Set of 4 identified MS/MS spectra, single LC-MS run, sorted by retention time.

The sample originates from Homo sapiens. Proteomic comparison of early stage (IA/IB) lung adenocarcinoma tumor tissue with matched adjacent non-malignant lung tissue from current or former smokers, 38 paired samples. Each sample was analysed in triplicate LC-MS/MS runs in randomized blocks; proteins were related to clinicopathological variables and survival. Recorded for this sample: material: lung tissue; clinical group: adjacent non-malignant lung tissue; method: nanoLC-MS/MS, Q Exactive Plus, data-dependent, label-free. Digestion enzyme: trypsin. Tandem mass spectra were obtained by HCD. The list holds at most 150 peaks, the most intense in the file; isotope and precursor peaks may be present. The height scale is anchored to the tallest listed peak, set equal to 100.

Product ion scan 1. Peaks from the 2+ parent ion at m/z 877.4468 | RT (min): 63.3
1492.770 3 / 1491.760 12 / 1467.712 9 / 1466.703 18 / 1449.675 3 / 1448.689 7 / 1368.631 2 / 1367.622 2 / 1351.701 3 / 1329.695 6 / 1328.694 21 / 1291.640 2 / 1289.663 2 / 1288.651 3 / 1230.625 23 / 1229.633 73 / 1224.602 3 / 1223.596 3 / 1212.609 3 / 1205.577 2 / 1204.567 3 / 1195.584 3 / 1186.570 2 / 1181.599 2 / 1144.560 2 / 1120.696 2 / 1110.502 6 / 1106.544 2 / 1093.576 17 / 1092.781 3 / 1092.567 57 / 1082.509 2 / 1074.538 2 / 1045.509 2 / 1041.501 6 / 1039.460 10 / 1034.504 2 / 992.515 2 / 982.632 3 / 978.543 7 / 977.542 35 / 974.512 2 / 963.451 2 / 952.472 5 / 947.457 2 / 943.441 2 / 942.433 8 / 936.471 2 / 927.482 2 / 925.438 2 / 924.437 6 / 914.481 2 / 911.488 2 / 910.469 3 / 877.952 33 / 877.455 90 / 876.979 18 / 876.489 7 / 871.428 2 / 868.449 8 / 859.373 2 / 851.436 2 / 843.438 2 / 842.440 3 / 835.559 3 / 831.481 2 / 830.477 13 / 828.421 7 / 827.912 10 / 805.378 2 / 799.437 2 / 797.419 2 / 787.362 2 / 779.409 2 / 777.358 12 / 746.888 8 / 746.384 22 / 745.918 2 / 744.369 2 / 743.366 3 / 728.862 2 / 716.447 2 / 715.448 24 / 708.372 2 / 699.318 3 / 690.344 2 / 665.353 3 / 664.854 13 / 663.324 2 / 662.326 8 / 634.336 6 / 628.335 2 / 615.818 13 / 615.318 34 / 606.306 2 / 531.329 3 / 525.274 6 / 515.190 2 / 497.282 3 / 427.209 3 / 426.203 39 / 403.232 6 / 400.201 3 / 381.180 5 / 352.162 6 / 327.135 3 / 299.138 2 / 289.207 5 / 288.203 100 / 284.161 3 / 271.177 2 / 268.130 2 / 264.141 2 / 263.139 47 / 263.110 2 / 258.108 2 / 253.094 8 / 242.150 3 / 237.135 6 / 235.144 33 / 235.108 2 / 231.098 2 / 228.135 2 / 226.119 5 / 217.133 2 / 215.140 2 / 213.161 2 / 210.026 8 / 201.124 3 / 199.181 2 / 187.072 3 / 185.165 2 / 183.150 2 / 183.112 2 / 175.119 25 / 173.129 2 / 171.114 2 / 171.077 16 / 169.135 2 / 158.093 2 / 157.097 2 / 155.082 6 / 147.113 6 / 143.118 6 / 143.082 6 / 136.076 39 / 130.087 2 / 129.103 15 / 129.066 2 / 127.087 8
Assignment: VYYVHDFDALKDIR 99%
Backbone bonds with an ion: 13 of 13
Fragment matches:
- 136.076: Y immonium
- 158.093: y1-NH3
- 175.119: y1
- 187.072: DA internal
- 235.144: a2
- 237.135: VH internal
- 253.094: HD internal
- 263.139: b2
- 264.141: b2 isotope
- 271.177: y2-NH3
- 288.203: y2
- 289.207: y2 isotope
- 299.138: YY-CO internal
- 327.135: YY internal
- 352.162: VHD internal
- 400.201: YVH internal
- 403.232: y3
- 426.203: b3
- 427.209: b3 isotope
- 515.190: HDFD internal
- 525.274: b4
- 531.329: y4
- 606.306: y10-H2O++
- 615.318: y10++
- 615.818: y10++ isotope
- 634.336: a5
- 662.326: b5
- 663.324: b5 isotope
- 664.854: y11++
- 665.353: y11++ isotope
- 715.448: y6
- 716.447: y6 isotope
- 746.384: y12++
- 746.888: y12++ isotope
- 777.358: b6
- 827.912: y13++
- 828.421: y13++ isotope
- 830.477: y7
- 831.481: y7 isotope
- 868.449: p-H2O++
- 877.455: p++
- 877.952: p++ isotope
- 924.437: b7
- 925.438: b7 isotope
- 977.542: y8
- 978.543: y8 isotope
- 1039.460: b8
- 1092.567: y9
- 1093.576: y9 isotope
- 1110.502: b9
- 1195.584: a10
- 1212.609: y10-NH3
- 1223.596: b10
- 1224.602: b10 isotope
- 1229.633: y10
- 1328.694: y11
- 1329.695: y11 isotope
- 1448.689: b12-H2O
- 1466.703: b12
- 1467.712: b12 isotope
- 1491.760: y12
- 1492.770: y12 isotope

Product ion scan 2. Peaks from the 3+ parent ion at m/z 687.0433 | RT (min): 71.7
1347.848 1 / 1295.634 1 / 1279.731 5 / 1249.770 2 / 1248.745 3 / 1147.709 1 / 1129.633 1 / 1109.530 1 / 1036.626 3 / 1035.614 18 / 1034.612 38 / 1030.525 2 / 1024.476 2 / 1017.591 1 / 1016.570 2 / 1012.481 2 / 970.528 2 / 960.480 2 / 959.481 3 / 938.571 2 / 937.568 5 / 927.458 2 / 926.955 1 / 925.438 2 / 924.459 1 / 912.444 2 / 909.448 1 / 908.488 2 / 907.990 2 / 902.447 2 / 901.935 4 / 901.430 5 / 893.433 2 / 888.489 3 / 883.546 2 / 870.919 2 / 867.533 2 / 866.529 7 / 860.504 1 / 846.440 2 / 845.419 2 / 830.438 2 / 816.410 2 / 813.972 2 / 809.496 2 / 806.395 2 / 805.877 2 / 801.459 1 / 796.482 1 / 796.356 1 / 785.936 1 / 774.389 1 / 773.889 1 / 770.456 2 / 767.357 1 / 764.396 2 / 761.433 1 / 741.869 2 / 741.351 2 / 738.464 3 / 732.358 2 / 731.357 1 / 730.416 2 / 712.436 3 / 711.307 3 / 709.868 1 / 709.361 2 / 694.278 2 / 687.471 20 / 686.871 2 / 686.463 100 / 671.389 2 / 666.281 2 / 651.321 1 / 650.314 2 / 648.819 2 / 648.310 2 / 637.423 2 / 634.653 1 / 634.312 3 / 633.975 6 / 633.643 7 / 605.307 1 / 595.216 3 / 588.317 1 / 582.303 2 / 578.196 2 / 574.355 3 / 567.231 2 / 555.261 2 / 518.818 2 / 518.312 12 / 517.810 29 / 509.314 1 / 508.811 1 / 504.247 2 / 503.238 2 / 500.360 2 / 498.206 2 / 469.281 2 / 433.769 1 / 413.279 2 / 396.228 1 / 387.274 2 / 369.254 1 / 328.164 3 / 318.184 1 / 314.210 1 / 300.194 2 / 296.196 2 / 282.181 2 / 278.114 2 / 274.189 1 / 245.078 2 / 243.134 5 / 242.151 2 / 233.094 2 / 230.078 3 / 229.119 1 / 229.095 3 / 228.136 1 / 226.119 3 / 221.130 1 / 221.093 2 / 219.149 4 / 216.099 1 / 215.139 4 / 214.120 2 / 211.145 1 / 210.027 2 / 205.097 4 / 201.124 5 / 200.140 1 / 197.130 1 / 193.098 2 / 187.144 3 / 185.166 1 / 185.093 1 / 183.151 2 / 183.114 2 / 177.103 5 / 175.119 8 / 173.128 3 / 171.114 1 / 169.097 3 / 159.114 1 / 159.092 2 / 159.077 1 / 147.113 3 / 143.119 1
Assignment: YGYNNVVTIPAGATHILVR at M+1 90%
Backbone bonds with an ion: 15 of 18
Fragment matches:
- 169.097: PA internal
- 173.128: VT-CO internal
- 175.119: y1
- 183.114: VT-H2O internal
- 183.151: IP-CO internal
- 187.144: TI-CO internal
- 193.098: a2
- 197.130: TI-H2O internal
- 201.124: VT internal
- 211.145: IP internal
- 214.120: NV internal
- 215.139: TI internal
- 221.093: b2
- 226.119: PAG internal
- 229.095: NN internal
- 274.189: y2
- 278.114: YN internal
- 282.181: IPA internal
- 296.196: VTI-H2O internal
- 300.194: VVT internal
- 314.210: VTI internal
- 328.164: NNV internal
- 387.274: y3
- 413.279: VVTI internal
- 433.769: y8++
- 469.281: y9++
- 498.206: b4
- 500.360: y4
- 508.811: y10-H2O++
- 509.314: y10-H2O++ isotope
- 517.810: y10++
- 518.312: y10++ isotope
- 518.818: y10++ 2nd isotope
- 574.355: y11++
- 595.216: b5-NH3
- 637.423: y5
- 694.278: b6-NH3
- 711.307: b6
- 738.464: y6
- 809.496: y7
- 866.529: y8
- 867.533: y8 isotope
- 893.433: b8-H2O
- 937.568: y9
- 938.571: y9 isotope
- 1017.591: y10-NH3
- 1034.612: y10
- 1035.614: y10 isotope
- 1036.626: y10 2nd isotope
- 1147.709: y11
- 1248.745: y12

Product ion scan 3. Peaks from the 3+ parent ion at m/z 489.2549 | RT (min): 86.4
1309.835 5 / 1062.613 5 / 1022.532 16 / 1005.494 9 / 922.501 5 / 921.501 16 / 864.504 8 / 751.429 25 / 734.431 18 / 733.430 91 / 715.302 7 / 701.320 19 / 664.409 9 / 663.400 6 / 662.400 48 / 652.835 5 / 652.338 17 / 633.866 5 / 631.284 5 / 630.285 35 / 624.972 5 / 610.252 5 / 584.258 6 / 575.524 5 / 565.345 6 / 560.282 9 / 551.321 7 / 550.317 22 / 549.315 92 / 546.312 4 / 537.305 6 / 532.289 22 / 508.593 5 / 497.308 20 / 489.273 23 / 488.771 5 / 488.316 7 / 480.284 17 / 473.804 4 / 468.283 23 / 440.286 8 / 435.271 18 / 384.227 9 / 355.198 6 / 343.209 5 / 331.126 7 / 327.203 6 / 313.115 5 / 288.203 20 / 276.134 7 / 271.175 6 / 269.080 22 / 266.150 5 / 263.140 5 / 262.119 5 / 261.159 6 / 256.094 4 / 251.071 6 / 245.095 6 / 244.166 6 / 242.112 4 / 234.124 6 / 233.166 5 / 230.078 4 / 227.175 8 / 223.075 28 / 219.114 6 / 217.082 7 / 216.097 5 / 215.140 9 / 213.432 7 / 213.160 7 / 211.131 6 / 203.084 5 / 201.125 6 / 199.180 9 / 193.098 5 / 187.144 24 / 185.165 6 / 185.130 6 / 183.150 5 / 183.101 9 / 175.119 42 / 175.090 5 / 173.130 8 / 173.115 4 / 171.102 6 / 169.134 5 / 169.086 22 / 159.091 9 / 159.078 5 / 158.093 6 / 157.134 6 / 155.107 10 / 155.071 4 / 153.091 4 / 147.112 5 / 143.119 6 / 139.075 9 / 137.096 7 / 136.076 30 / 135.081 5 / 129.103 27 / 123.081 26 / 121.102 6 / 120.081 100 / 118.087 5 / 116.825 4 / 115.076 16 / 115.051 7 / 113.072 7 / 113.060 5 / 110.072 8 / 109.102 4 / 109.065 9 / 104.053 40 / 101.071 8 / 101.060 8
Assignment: GGN[Deamidated]TLTGMALNFIR 99%
Backbone bonds with an ion: 10 of 13
Fragment matches:
- 104.053: M immonium
- 115.051: b2
- 120.081: F immonium
- 157.134: AL-CO internal
- 158.093: y1-NH3
- 159.078: TG internal
- 175.090: MA-CO internal
- 175.119: y1
- 185.130: AL internal
- 187.144: TL-CO internal
- 203.084: MA internal
- 215.140: TL internal
- 217.082: N[Deamidated]T internal
- 230.078: b3
- 233.166: FI-CO internal
- 234.124: NF-CO internal
- 261.159: FI internal
- 262.119: NF internal
- 271.175: y2-NH3
- 288.203: y2
- 313.115: b4-H2O
- 331.126: b4
- 435.271: y3
- 532.289: y4-NH3
- 549.315: y4
- 550.317: y4 isotope
- 551.321: y4 2nd isotope
- 662.400: y5
- 663.400: y5 isotope
- 715.302: b8-H2O
- 733.430: y6
- 734.431: y6 isotope
- 921.501: y8
- 922.501: y8 isotope

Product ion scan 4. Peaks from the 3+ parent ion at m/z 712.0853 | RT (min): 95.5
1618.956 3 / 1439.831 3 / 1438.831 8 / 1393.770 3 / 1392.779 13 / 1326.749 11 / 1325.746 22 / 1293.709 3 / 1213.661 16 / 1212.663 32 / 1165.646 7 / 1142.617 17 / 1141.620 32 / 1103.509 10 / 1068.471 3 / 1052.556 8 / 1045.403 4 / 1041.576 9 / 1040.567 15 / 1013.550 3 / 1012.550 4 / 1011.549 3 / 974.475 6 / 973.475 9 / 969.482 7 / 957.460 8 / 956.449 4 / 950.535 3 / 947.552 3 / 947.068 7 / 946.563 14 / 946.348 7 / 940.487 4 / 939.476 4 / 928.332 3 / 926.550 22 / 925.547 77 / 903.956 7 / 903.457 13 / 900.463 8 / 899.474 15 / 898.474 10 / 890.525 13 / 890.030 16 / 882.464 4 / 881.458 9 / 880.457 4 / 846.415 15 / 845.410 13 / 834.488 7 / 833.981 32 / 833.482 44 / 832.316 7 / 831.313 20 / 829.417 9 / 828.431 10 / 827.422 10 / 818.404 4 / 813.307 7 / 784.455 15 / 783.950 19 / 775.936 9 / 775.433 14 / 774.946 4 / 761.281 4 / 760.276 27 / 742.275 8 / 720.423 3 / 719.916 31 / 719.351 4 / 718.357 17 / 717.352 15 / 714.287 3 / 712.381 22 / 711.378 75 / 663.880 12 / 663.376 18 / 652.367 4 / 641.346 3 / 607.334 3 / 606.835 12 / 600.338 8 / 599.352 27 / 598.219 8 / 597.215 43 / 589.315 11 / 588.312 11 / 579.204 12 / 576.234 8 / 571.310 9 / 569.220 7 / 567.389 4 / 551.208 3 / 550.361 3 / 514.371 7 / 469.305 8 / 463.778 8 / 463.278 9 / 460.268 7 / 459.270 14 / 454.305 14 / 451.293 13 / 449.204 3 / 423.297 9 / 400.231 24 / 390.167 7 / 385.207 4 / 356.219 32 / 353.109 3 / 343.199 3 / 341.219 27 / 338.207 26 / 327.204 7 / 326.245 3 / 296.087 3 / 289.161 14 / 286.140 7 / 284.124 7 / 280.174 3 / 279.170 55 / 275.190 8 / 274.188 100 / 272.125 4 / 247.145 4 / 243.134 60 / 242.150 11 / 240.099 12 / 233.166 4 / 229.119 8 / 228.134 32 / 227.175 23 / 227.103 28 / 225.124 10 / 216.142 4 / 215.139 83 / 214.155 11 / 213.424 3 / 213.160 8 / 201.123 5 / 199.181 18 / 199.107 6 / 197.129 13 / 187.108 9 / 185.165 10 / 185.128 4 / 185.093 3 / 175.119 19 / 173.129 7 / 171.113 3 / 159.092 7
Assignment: EILIVQILATDPTKPLDVR 99%
Backbone bonds with an ion: 13 of 18
Fragment matches:
- 171.113: PT-CO internal
- 175.119: y1
- 185.128: LA internal
- 185.165: IV-CO internal
- 199.107: PT internal
- 199.181: IL-CO internal
- 201.123: LD-CO internal
- 213.160: IV internal
- 214.155: QI-CO internal
- 215.139: a2
- 216.142: a2 isotope
- 225.124: b2-H2O
- 227.175: IL internal
- 228.134: VQ internal
- 229.119: LD internal
- 242.150: QI internal
- 243.134: b2
- 274.188: y2
- 275.190: y2 isotope
- 326.245: LIV internal
- 327.204: PTK internal
- 338.207: b3-H2O
- 341.219: IVQ internal
- 356.219: b3
- 451.293: b4-H2O
- 454.305: LIVQ internal
- 463.278: y8++
- 463.778: y8++ isotope
- 469.305: b4
- 550.361: b5-H2O
- 571.310: y10++
- 599.352: y5
- 606.835: y11++
- 607.334: y11++ isotope
- 652.367: PTKPLD internal
- 663.376: y12++
- 663.880: y12++ isotope
- 719.916: y13++
- 720.423: y13++ isotope
- 774.946: y14-H2O++
- 775.433: y14-NH3++
- 775.936: y14-NH3++ isotope
- 783.950: y14++
- 784.455: y14++ isotope
- 833.482: y15++
- 833.981: y15++ isotope
- 834.488: y15++ 2nd isotope
- 890.030: y16++
- 890.525: y16++ isotope
- 925.547: y8
- 926.550: y8 isotope
- 946.563: y17++
- 947.068: y17++ isotope
- 1040.567: y9
- 1041.576: y9 isotope
- 1141.620: y10
- 1142.617: y10 isotope
- 1212.663: y11
- 1213.661: y11 isotope
- 1325.746: y12
- 1326.749: y12 isotope
- 1438.831: y13
- 1439.831: y13 isotope